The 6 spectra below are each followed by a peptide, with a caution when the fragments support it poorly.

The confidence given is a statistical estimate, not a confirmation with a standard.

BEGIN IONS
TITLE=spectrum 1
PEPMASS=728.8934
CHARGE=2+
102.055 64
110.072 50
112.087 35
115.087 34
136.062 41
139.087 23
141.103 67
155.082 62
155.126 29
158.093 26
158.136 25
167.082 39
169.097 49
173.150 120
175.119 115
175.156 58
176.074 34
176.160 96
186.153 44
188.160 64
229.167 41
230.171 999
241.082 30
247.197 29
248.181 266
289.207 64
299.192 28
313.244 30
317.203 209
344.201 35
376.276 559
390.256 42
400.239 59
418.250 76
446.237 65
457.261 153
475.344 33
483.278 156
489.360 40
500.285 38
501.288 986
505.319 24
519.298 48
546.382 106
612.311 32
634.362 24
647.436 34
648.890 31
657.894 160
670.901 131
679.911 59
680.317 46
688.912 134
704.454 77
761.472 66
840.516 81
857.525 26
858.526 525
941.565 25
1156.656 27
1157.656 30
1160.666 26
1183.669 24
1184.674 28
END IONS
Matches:
1. [TMT6plex]-STT[Phospho]PGGTGIK[TMT6plex] [firm]
Mods: a TMT 6/10/11-plex tag on the N-terminus, phosphorylation on T3 and a TMT 6/10/11-plex tag on K10 | Formula: C54[13C]8H108N13[15N]2O22P | Theoretical neutral mass: 1455.7740 Da | Mass error: -1.2 ppm | Organism: Homo sapiens | Measured neutral mass: 1455.772 Da
Ion assignments:
y1	376.276
y2	489.360
y3	546.382
y4	647.436
y5	704.454
y6	761.472
y7	858.526
b1	317.203
b2	418.250
y7-H2O	840.516
y8-H3PO4	941.565
b2-H2O	400.239
b3-H3PO4	501.288
a1	289.207
a2	390.256
p-H3PO4 2+	679.911
int(PG)	155.082
whole tag	230.171

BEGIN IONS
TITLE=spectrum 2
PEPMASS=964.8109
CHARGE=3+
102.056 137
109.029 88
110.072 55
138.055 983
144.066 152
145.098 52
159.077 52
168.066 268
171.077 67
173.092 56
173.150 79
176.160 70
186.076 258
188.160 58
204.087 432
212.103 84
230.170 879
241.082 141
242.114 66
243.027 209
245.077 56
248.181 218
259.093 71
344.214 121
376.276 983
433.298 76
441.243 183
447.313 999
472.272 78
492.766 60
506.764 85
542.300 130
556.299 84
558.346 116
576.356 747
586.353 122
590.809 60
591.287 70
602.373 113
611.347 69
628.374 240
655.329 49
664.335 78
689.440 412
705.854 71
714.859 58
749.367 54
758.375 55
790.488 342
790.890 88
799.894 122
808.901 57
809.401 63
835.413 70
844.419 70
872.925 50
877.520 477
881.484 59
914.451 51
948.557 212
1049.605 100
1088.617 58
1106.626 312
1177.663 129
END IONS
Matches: unassigned
Measured neutral mass: 2891.411 Da

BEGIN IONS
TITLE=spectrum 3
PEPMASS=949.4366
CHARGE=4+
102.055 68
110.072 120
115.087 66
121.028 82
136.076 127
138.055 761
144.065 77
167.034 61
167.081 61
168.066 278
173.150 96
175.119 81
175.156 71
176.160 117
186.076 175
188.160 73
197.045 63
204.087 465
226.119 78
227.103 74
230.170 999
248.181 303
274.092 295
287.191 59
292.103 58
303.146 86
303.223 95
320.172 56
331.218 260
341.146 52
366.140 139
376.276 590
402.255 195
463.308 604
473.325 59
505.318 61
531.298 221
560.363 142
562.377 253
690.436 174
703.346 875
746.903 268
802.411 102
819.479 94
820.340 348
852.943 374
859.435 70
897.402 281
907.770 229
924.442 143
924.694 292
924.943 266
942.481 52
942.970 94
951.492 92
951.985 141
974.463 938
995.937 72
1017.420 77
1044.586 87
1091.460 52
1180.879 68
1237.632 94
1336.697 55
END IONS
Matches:
1. [TMT6plex]-TAEGDVGDYRC[Carbamidomethyl]PQDQS[Phospho]PDRVGTEMEQVSK[TMT6plex] picked at isotope +2 [firm]
Mods: a TMT 6/10/11-plex tag on the N-terminus, carbamidomethylation on C11, phosphorylation on S16 and a TMT 6/10/11-plex tag on K29 | Formula: C147[13C]8H249N42[15N]2O60PS2 | Theoretical neutral mass: 3791.7174 Da | Organism: Homo sapiens | Measured neutral mass: 3793.717 Da (M+2 peak)
Ion assignments:
y1	376.276
y2	463.308
y3	562.377
y4	690.436
y5	819.479
y9	1237.632
y10	1336.697
y11 2+	746.903
y13 2+	852.943
b1	331.218
b2	402.255
b3	531.298
b5	703.346
b6	802.411
b7	859.435
b8	974.463
b14 2+	897.402
y15-H3PO4 2+	951.492
b16-H3PO4 2+	995.937
a1	303.223
p-H3PO4 4+	924.442
int(PQ)	226.119
int(YR)	320.172
int(PQD)	341.146
Imm-E	102.055
Imm-Y	136.076
whole tag	230.170
p-H3PO4 4+ isotope	924.694
p-H3PO4 4+ 2nd isotope	924.943
y15-H3PO4 2+ isotope	951.985

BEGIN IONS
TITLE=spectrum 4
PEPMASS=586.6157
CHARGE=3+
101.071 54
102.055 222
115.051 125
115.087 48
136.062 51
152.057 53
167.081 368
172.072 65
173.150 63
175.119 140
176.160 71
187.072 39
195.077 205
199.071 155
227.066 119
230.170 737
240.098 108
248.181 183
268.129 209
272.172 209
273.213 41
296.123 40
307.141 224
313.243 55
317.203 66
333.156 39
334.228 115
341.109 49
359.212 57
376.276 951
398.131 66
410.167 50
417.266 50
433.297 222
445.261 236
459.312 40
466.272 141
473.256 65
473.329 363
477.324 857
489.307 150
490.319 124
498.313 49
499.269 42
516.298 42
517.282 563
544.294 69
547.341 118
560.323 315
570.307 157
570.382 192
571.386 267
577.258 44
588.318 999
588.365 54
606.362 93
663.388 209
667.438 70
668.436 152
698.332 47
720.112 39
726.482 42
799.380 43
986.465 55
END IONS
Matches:
1. [TMT6plex]-EGTAPS[Phospho]ENGETK[TMT6plex] [firm]
Mods: a TMT 6/10/11-plex tag on the N-terminus, phosphorylation on S6 and a TMT 6/10/11-plex tag on K12 | Formula: C64[13C]8H119N16[15N]2O30P | Theoretical neutral mass: 1756.8286 Da | Mass error: -1.9 ppm | Organism: Homo sapiens | Measured neutral mass: 1756.825 Da
Ion assignments:
y1	376.276
y2	477.324
y3	606.362
y4	663.388
b1	359.212
b3	517.282
b4	588.318
y2-H2O	459.312
y8-NH3 2+	577.258
b3-H2O	499.269
b4-H2O	570.307
a4	560.323
Imm-E	102.055
whole tag	230.170

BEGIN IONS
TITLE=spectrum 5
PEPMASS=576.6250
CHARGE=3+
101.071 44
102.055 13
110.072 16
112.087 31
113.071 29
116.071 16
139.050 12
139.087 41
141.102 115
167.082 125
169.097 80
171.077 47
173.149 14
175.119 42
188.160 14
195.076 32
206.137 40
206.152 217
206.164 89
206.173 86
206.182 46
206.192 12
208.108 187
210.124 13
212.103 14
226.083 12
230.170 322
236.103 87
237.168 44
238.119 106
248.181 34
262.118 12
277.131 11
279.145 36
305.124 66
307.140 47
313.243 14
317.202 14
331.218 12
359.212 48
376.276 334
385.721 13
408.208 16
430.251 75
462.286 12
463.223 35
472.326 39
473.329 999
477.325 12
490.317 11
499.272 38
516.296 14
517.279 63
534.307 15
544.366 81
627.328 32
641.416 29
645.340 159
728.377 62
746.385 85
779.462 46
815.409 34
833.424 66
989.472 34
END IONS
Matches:
1. [TMT6plex]-EASQTSSS[Phospho]PAPK[TMT6plex] [fair]
2. [TMT6plex]-EASQTSS[Phospho]SPAPK[TMT6plex] [speculative]
3. [TMT6plex]-EASQTS[Phospho]SSPAPK[TMT6plex] [speculative]
Organism: Homo sapiens | Measured neutral mass: 1726.853 Da
Ion assignments, taking the likeliest candidate:
y1	376.276
y2	473.329
y2 2+	237.168
y3	544.366
y4	641.416
b1	359.212
b2	430.251
b3	517.279
b4	645.340
b5	746.385
b6	833.424
b3-H2O	499.272
b4-H2O	627.328
b5-H2O	728.377
b6-H2O	815.409
b8-H3PO4	989.472
a1	331.218
int(PA-CO)	141.102
int(PA)	169.097
Imm-Q	101.071
Imm-E	102.055
whole tag	230.170

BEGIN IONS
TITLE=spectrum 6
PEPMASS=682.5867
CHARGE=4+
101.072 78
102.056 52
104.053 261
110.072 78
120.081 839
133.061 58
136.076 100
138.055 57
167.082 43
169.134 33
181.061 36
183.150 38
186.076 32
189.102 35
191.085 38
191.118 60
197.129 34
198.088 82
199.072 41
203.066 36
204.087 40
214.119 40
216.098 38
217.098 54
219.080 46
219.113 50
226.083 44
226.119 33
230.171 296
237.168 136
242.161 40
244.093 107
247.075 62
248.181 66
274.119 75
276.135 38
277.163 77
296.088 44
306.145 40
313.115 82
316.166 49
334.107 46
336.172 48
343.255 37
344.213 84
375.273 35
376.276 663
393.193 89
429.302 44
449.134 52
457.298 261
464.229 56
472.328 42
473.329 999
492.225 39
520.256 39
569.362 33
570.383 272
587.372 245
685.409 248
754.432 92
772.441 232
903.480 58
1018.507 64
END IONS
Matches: no peptide assigned
Measured neutral mass: 2726.318 Da

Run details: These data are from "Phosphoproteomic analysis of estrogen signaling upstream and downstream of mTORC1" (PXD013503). Sample origin: Homo sapiens. The study examines how estrogen signaling in breast cancer cells acts upstream and downstream of mTORC1 by comparing phosphoproteomes of cells treated with estrogen alone or with estrogen plus the mTOR inhibitor rapamycin. The samples were TMT-labelled and pooled, and each run holds all conditions mixed. Acquisition instrument: Q Exactive.